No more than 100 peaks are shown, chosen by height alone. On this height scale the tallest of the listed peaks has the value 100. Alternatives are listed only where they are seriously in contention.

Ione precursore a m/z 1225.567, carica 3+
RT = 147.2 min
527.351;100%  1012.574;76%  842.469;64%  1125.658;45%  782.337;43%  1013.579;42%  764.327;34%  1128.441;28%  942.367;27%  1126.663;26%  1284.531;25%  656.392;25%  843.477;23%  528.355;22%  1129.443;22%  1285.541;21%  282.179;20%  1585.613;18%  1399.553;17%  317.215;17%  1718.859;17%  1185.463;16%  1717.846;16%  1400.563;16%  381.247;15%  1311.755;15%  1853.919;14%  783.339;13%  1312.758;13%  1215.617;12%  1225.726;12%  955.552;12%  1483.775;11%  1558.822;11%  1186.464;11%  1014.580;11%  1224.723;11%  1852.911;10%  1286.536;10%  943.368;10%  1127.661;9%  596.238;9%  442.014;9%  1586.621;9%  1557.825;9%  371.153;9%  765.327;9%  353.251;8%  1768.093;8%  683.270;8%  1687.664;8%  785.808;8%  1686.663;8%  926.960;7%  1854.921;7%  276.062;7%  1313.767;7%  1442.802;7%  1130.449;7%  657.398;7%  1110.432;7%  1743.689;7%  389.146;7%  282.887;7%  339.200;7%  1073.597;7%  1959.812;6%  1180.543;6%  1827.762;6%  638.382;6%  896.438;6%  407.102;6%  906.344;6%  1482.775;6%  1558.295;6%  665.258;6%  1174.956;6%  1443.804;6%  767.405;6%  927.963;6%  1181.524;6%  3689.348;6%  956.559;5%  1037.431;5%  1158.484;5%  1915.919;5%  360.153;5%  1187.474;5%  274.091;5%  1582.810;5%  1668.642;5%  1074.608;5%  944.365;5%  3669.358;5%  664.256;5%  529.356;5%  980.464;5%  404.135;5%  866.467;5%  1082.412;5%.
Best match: HTQDNSVC[Carbamidomethyl]WGVDGETGTLC[Carbamidomethyl]DMSVLGIWEPLAVK
Reliability: very strong, 99%
Chemical formula: C158H244N42O53S3; Monoisotopic mass: 3673.6851 Da; Share of listed intensity explained: 79%; Bond coverage: 22 of 32; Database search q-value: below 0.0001; Neutral mass: 3673.679 Da; Stretches of unproven order: H1-N5, G13-E14, T17-L18, S22-V23, P29-L30, A31-K33
Matched peaks:
internal C[Carbamidomethyl]D	276.062
internal PLA	282.179
y3	317.215
internal PLAV	381.247
internal LC[Carbamidomethyl]D	389.146
internal C[Carbamidomethyl]WG	404.135
internal C[Carbamidomethyl]DM	407.102
y5	527.351
y5 isotope	528.355
y5 2nd isotope	529.356
b5	596.238
y6-H2O	638.382
y6	656.392
y6 isotope	657.398
b6-H2O	665.258
b6	683.270
b7-H2O	764.327
b7-H2O isotope	765.327
b7	782.337
b7 isotope	783.339
y7	842.469
y7 isotope	843.477
b8	942.367
b8 isotope	943.368
b8 2nd isotope	944.365
y8	955.552
y8 isotope	956.559
y9	1012.574
y9 isotope	1013.579
y9 2nd isotope	1014.580
b9-H2O	1110.432
y10	1125.658
y10 isotope	1126.663
y10 2nd isotope	1127.661
b9	1128.441
b9 isotope	1129.443
b9 2nd isotope	1130.449
b10	1185.463
b10 isotope	1186.464
b10 2nd isotope	1187.474
b11	1284.531
b11 isotope	1285.541
b11 2nd isotope	1286.536
y12	1311.755
y12 isotope	1312.758
y12 2nd isotope	1313.767
b12	1399.553
b12 isotope	1400.563
y13	1442.802
y13 isotope	1443.804
y14	1557.825
y14 isotope	1558.822
b14	1585.613
b14 isotope	1586.621
b15-H2O	1668.642
b15	1686.663
b15 isotope	1687.664
y15	1717.846
y15 isotope	1718.859
b16	1743.689

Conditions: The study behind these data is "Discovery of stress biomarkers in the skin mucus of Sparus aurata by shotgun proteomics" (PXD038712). The sample comes from Sparus aurata. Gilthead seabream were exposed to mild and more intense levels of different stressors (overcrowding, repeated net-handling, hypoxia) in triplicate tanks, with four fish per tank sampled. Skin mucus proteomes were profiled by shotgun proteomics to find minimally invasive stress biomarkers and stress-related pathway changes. Skin mucus diluted, solubilised with DTT/EDTA buffer, cleaned up with a 2D clean-up kit, SP3 preparation, trypsin/LysC digestion; nanoLC C18 (50 cm) on Q Exactive, positive DDA top-10 HCD. The sample: material: skin mucus; treatment: repeated net-handling. Proteins were subjected to digestion with trypsin. Recorded on Q Exactive.